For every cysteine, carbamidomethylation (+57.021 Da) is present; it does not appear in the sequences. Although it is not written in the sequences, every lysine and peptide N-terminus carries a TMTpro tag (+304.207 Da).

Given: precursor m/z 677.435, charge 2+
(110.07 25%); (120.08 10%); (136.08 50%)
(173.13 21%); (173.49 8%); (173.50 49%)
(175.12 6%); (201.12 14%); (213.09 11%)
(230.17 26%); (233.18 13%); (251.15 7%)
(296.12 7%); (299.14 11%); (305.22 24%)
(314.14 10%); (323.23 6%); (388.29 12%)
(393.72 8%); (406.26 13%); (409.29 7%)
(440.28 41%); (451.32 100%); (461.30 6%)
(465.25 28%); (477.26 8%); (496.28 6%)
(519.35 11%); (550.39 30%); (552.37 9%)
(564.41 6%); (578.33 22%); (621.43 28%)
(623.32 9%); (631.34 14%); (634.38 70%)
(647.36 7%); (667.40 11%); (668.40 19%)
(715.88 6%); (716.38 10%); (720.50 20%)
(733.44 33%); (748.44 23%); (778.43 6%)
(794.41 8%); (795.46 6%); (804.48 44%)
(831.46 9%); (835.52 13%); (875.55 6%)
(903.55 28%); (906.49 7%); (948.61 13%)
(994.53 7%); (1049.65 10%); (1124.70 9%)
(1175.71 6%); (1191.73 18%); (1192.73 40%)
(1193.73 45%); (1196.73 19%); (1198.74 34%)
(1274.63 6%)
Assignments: 451.32 [y1]; 550.39 [y2]; 621.43 [y3]; 720.50 [y4]; 835.52 [y5]; 948.61 [y6]; 406.26 [b1]; 519.35 [b2]; 634.38 [b3]; 733.44 [b4]; 804.48 [b5]; 903.55 [b6]; 875.55 [a6]; 305.22 [intact tag]
Interpretation: TLDVAVK (99%)
Modifications: only the fixed ones
Calculated mass: 1352.8524 Da
Matched intensity: 36%
Source protein: Extended synaptotagmin-2 (Esyt2, Q3TZZ7)
Position in protein: 793-799
Protein's organism: Mus musculus
Neutral mass: 1352.855 Da
Residues the ladder does not order: none

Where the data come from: The biological material was derived from Mus musculus. Digestion: trypsin. Recorded with HCD fragmentation (instrument: Orbitrap Fusion).